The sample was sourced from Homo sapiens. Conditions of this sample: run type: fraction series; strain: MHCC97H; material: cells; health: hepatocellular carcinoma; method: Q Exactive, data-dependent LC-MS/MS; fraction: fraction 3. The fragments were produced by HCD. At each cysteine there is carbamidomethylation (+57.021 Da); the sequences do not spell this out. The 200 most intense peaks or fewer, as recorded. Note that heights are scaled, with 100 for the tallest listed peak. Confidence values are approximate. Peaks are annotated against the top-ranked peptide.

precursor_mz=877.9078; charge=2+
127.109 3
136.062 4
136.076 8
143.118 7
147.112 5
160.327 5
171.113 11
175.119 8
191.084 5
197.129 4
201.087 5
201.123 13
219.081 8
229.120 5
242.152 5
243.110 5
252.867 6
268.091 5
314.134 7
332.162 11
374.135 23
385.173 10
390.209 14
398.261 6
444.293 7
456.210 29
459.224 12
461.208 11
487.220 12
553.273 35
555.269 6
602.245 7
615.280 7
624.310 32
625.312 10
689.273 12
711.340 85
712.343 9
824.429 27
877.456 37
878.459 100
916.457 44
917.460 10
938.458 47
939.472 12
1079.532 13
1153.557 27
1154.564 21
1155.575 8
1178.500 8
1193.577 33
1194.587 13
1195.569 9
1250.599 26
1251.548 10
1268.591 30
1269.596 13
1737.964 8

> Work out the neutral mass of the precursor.
The neutral mass is 1753.801 Da, from (m/z − 1.00728) × 2.

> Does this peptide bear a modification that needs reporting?
Yes. Reportable: cyclisation to pyroglutamate on the N-terminus.

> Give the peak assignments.
175.119 = y1 +R | 390.209 = y3 +NT | 553.273 = y4 +Y | 624.310 = y5 +A | 711.340 = y6 +S | 824.429 = y7 +L | 1153.557 = y10 +SQN | 1268.591 = y11 +D | 374.135 = b3 +[-17.0265]-QDF | 487.220 = b4 +L | 602.245 = b5 +D | 689.273 = b6 +S | 1251.548 = y11-NH3 | 459.224 = a4 | 201.123 = internal LS | 229.120 = internal LD | 243.110 = internal QN | 136.076 = immonium Y | 625.312 = y5 isotope | 712.343 = y6 isotope | 1154.564 = y10 isotope | 1155.575 = y10 2nd isotope | 1269.596 = y11 isotope

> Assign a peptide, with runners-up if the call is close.
[-17.0265]-QDFLDSQNLSAYNTR
Certainty: 90%

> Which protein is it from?
Dipeptidyl peptidase 3 (DPP3, Q9NY33), residues 185 to 199.

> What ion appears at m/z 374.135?
Peak at m/z 374.135, assigned b3: the first 3 residues (QDF), charge 1+.

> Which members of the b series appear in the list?
b3, b4, b5 and b6.

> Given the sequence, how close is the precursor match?
With a calculated m/z of 877.9026, the error comes to +5.9 ppm.